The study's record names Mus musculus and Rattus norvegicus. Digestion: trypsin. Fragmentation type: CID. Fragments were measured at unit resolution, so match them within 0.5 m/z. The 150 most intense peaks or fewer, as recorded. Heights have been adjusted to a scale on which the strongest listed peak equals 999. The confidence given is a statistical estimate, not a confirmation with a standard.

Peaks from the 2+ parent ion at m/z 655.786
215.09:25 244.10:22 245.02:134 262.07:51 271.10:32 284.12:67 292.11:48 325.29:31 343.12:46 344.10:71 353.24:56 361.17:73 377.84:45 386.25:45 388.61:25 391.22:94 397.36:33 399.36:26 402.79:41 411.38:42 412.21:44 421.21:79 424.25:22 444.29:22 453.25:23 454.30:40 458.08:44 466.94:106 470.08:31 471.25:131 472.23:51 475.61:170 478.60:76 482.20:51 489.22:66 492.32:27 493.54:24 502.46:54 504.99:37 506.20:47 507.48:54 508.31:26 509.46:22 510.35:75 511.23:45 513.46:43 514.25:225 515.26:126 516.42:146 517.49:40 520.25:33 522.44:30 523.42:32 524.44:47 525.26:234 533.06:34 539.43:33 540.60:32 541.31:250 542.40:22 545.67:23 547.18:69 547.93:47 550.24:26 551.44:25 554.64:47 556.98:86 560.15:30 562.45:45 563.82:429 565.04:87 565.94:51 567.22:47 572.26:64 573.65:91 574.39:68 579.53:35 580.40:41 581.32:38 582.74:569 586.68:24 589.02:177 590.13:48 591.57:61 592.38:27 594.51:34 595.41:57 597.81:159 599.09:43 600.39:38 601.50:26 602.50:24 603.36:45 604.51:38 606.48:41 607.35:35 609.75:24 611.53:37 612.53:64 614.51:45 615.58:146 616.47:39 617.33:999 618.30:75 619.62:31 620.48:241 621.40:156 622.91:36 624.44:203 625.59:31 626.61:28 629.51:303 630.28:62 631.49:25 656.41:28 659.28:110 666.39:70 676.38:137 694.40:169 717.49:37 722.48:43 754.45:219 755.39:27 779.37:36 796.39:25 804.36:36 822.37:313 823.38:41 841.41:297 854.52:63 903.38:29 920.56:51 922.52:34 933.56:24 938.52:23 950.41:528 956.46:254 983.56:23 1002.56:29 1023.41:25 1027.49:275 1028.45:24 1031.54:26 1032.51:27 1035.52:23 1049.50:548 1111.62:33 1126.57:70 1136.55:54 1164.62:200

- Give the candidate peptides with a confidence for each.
  NRDEGSYQVDQ, probability 99%

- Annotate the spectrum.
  [(245.02, "y(2)-NH3+"), (262.07, "y(2)+"), (271.10, "b(2)+"), (361.17, "y(3)+"), (386.25, "b(3)+"), (471.25, "y(4)-H2O+"), (489.22, "y(4)+"), (525.26, "b(9)++"), (572.26, "b(5)+"), (582.74, "b(10)++"), (659.28, "b(6)+"), (796.39, "y(7)+"), (804.36, "b(7)-H2O+"), (822.37, "b(7)+"), (823.38, "b(7)+ isotope"), (950.41, "b(8)+"), (1032.51, "b(9)-NH3+"), (1049.50, "b(9)+"), (1164.62, "b(10)+")]

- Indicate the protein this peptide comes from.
  Neurexin-2 (Nrxn2, E9Q7X7, Mus musculus), residues 1660 to 1670 (not unique: other genes encoding it, 2).

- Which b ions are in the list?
  b2, b3, b5, b6, b7, b8, b9 and b10.

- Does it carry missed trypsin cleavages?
  1; cleavage was missed after R2.

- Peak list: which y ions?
  y2, y3, y4 and y7.